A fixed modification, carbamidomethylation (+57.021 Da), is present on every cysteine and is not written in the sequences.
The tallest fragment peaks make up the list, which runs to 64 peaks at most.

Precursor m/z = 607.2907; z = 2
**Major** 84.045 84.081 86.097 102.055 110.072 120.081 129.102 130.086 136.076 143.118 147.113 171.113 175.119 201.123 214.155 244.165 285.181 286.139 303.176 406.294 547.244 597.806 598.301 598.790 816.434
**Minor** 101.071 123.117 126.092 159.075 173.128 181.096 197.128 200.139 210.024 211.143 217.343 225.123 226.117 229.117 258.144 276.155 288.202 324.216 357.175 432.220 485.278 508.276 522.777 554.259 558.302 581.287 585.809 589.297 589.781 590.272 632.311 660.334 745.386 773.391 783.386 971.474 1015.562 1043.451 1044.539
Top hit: (+42.01)-KGEFETGFEK 60% / anything else 40%
Observed mass: 1212.567 Da
Peak annotations: {"y1-H2O": 129.102, "y1": 147.113, "imm(K-NH3)": 84.081, "a1": 143.118, "b1": 171.113, "imm(F)": 120.081, "y1-NH3": 130.086, "imm(E)": 102.055, "imm(E-H2O)": 84.045, "y2-H2O": 258.144, "y9": 1043.451, "b3": 357.175, "y2": 276.155, "a2": 200.139, "y5": 581.287}

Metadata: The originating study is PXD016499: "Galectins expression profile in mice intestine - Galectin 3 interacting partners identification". Organism of origin: Mus musculus. Conditions of this sample: strain: C57BL/6; material: jejunum enterocytes. The proteins underwent trypsin digestion. The spectra were recorded with HCD fragmentation.